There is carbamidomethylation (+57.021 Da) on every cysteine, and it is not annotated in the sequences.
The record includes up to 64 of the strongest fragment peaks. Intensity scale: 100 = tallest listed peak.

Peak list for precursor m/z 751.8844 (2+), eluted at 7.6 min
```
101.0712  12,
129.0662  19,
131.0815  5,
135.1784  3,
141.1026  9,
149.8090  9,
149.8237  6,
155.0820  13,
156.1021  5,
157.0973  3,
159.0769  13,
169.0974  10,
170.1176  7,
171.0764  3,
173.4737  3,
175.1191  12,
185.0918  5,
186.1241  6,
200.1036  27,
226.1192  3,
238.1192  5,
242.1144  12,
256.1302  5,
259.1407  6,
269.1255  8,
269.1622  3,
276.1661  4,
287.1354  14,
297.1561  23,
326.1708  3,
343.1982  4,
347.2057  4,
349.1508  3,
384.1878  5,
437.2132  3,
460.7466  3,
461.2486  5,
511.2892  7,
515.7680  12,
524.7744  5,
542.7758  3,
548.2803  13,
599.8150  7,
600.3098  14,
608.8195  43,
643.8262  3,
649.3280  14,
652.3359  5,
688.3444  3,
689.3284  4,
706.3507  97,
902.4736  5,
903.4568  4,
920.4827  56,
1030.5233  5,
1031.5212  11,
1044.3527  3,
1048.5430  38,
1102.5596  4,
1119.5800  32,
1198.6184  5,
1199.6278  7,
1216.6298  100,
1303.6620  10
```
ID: GAASPAQK(hib)GTSNATR
How sure: 90%
Other possibilities: none found
Mods: hydroxyisobutyrylation on K8
Chemical formula: C60H103N21O24
Theoretical neutral mass: 1501.7485 Da
Backbone bonds with an ion: 13 of 14
Neutral mass: 1501.754 Da
What each peak is: 101.0712 -> a2, 129.0662 -> b2, 131.0815 -> int(AS-CO), 141.1026 -> int(PA-CO), 157.0973 -> int(SP-CO), 159.0769 -> int(AS), 169.0974 -> int(PA), 175.1191 -> y1, 185.0918 -> int(SP), 200.1036 -> b3, 238.1192 -> int(ASP-H2O), 256.1302 -> int(ASP), 259.1407 -> y2-NH3, 269.1255 -> b4-H2O, 276.1661 -> y2, 287.1354 -> b4, 297.1561 -> int(PAQ), 343.1982 -> int(QK(hib)), 347.2057 -> y3, 384.1878 -> b5, 437.2132 -> b6-H2O, 460.7466 -> y8++, 461.2486 -> y4, 511.2892 -> int(PAQK(hib)), 515.7680 -> y9-H2O++, 524.7744 -> y9++, 548.2803 -> y5, 599.8150 -> y11-H2O++, 600.3098 -> y11-NH3++, 608.8195 -> y11++, 643.8262 -> y12-NH3++, 649.3280 -> y6, 652.3359 -> y12++, 688.3444 -> y7-H2O, 689.3284 -> y7-NH3, 706.3507 -> y7, 902.4736 -> y8-H2O, 903.4568 -> y8-NH3, 920.4827 -> y8, 1030.5233 -> y9-H2O, 1031.5212 -> y9-NH3, 1048.5430 -> y9, 1102.5596 -> y10-NH3, 1119.5800 -> y10, 1198.6184 -> y11-H2O, 1216.6298 -> y11, 1303.6620 -> y12

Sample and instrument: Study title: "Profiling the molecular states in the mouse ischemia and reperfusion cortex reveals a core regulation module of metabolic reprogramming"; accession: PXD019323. Sample source (organism): Mus musculus. Proteolytic enzyme: trypsin. Instrument and fragmentation method: Q Exactive Plus, HCD.